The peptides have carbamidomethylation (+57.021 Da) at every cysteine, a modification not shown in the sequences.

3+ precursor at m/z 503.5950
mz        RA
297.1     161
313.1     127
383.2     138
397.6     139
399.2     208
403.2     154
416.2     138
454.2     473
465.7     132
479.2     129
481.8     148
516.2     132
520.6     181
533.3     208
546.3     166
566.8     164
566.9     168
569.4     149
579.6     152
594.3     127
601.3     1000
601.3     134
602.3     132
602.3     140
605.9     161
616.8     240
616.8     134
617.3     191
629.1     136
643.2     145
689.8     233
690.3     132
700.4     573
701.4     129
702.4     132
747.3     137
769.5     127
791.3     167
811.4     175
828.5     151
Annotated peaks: 383.2 y3; 454.2 y4; 601.3 y5; 700.4 y6; 828.5 y7; 479.2 y8^2+; 616.8 y11^2+; 701.4 y6 isotope
Best match: LYTSSEQVFAVHK
Chance of being right: 99%
Mods: none
Chemical formula: C69H105N17O21
Theoretical neutral mass: 1507.7671 Da
Share of listed intensity explained: 36%
Backbone bonds with an ion: 7 of 12
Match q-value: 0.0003
Order not shown by the fragments: L1-Y2, T3-S5, V11-K13

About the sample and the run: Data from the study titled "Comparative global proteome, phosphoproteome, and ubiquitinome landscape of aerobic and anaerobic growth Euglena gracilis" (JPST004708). The analysed material came from Euglena gracilis. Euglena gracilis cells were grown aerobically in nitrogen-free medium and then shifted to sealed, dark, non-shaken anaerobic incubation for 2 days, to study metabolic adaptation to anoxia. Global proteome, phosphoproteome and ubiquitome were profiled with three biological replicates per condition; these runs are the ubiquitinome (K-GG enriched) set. Experimental condition: strain: NIES-48; material: cells; treatment: aerobic; medium: nitrogen-free modified Cramer-Myers medium pH 3.5; extract: K-epsilon-GG ubiquitin remnant peptide enrichment; method: timsTOF HT, 60 min gradient, DDA. Protein digestion was performed with trypsin. Fragment tolerance: 0.5 m/z.